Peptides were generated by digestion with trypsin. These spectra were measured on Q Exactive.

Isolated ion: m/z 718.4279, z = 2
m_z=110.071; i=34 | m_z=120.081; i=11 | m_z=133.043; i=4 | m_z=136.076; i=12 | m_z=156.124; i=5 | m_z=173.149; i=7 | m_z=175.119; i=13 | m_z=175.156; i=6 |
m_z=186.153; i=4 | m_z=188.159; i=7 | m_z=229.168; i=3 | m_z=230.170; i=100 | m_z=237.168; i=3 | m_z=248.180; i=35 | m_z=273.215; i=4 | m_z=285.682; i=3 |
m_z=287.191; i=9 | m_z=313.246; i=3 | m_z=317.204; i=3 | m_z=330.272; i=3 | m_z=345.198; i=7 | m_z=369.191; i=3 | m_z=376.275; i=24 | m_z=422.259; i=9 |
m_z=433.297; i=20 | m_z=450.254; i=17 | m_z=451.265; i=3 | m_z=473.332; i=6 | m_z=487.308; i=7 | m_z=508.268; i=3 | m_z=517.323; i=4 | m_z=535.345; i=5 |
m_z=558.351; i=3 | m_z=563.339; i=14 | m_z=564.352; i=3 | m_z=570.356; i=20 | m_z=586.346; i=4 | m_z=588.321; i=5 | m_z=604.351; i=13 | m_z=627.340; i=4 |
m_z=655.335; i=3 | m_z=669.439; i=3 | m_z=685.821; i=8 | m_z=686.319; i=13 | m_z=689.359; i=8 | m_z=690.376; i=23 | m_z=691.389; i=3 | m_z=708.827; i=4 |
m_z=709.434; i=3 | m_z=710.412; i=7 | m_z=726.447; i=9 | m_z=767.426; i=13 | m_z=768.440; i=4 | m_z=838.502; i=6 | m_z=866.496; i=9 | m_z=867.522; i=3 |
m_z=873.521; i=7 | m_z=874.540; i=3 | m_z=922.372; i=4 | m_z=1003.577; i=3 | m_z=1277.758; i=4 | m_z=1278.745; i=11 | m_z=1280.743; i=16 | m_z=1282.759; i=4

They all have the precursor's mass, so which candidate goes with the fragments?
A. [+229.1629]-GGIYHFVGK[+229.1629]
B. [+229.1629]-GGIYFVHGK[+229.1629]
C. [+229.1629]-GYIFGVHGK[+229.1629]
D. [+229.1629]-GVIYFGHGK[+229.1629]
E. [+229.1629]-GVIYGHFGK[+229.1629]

Choice C, [+229.1629]-GYIFGVHGK[+229.1629]. b and y ions matched: 3 for A, 6 for B, 11 for C, 5 for D and 3 for E.

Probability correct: 0.99
What each peak is: y1 at 376.275 | y2 at 433.297 | y3 at 570.356 | y5 at 726.447 | y6 at 873.521 | b1 at 287.191 | b2 at 450.254 | b3 at 563.339 | b4 at 710.412 | b5 at 767.426 | b6 at 866.496 | a2 at 422.259 | a3 at 535.345 | a6 at 838.502 | imm H at 110.071 | imm F at 120.081 | imm Y at 136.076 | intact tag at 230.170